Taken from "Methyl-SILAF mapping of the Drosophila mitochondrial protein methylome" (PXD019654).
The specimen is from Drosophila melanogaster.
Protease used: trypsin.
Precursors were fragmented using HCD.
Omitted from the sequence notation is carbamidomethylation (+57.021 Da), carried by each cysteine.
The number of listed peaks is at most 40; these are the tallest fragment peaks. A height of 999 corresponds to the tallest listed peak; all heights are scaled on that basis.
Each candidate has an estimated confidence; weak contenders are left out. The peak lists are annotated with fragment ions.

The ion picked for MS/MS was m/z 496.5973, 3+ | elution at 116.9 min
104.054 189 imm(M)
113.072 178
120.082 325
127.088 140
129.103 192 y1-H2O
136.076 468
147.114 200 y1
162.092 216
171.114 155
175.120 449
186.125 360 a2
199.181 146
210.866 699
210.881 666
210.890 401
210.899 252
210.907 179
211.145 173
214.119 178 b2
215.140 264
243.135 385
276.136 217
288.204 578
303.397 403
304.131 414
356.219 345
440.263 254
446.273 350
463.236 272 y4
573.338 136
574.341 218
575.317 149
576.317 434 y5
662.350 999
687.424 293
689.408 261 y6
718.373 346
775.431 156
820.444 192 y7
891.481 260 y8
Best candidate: NVANPTAMLLCGVK (confidence 99%)
Modified residues: only the fixed ones; Chemical formula: C63H110N18O19S2; Precursor error: +4.3 ppm; Matched intensity: 20%; Backbone bonds with an ion: 7 of 13; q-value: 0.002; Source protein: Isocitric dehydrogenase subunit beta (Idh3b, Q9VD58); Taxon: Drosophila melanogaster; Residues whose order the peaks leave open: N1-V2, A3-T6, C11-V13
Likely also present: IELINQLSETGLR, 3+, precursor 495.95. Ions: y1 175.120, b2 243.135, y2 288.204, b3 356.219, y4 446.273, y5 575.317, y6 662.350, y7 775.431